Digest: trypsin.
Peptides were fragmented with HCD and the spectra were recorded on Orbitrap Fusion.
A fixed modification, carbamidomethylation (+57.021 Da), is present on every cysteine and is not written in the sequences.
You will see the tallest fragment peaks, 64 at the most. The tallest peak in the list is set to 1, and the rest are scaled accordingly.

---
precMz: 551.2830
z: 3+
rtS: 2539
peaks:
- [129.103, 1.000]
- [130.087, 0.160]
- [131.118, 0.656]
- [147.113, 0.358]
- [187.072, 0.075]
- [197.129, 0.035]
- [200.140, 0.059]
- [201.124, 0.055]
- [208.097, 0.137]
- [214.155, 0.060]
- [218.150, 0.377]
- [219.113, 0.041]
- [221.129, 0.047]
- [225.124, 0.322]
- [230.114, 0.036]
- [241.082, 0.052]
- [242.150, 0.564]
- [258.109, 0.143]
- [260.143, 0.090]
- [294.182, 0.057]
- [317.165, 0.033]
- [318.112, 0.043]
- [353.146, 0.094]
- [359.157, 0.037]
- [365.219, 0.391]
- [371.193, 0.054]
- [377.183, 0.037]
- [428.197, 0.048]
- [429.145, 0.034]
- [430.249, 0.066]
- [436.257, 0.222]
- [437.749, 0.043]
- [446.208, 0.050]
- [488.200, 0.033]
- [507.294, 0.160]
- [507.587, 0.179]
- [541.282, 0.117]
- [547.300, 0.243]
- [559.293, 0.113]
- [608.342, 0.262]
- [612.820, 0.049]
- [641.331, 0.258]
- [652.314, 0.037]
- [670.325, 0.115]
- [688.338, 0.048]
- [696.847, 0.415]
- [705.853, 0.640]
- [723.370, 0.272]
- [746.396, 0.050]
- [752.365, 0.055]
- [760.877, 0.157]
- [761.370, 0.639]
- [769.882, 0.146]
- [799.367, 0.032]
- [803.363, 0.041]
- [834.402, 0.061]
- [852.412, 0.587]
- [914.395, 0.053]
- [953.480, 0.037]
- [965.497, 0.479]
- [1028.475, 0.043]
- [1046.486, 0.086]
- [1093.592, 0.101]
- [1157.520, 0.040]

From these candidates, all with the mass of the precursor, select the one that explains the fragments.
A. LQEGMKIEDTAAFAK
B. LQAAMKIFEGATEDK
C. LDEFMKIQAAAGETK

A, sequence LQEGMKIEDTAAFAK. In terms of matched b and y ions, the counts are 17 for A, 5 for B and 2 for C.

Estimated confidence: near certain
Peak labels: 147.113 y1, 218.150 y2, 365.219 y3, 436.257 y4, 507.294 y5, 608.342 y6, 723.370 y7, 852.412 y8, 965.497 y9, 1093.592 y10, 547.300 y10^2, 612.820 y11^2, 641.331 y12^2, 705.853 y13^2, 769.882 y14^2, 242.150 b2, 371.193 b3, 129.103 y1-H2O, 130.087 y1-NH3, 200.140 y2-H2O, 201.124 y2-NH3, 834.402 y8-H2O, 696.847 y13-H2O^2, 760.877 y14-H2O^2, 761.370 y14-NH3^2, 225.124 b2-NH3, 670.325 b6-NH3, 214.155 a2, 187.072 internal EG, 219.113 internal AF, 230.114 internal QE-CO, 258.109 internal QE, 260.143 internal MK, 317.165 internal GMK, 318.112 internal EGM, 359.157 internal DTAA, 430.249 internal GMKI, 446.208 internal EGMK